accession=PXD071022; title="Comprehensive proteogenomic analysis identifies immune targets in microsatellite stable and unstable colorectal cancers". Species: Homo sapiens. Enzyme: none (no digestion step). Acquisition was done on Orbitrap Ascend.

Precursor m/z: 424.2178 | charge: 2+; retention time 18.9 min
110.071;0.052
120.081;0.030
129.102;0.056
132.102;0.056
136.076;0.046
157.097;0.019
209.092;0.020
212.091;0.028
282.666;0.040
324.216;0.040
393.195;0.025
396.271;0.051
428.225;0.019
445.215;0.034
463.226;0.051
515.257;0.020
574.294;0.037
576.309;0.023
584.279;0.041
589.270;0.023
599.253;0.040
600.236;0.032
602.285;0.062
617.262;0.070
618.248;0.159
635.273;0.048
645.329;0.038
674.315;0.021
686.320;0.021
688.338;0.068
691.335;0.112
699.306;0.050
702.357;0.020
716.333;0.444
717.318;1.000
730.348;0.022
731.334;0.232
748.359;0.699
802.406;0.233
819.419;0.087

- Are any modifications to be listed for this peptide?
  None.

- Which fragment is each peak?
  132.102 (y1 +L) | 576.309 (y5) | 691.335 (y6 +D) | 748.359 (y7 +G) | 157.097 (b2 +VG) | 428.225 (b4 +DR) | 515.257 (b5 +S) | 602.285 (b6 +S) | 716.333 (b7 +N) | 674.315 (y6-NH3) | 730.348 (y7-H2O) | 731.334 (y7-NH3) | 584.279 (b6-H2O) | 699.306 (b7-NH3) | 129.102 (a2) | 574.294 (a6) | 688.338 (a7) | 445.215 (int(RSSN))

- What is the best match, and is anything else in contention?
  VGDRSSNL, very strong, 99%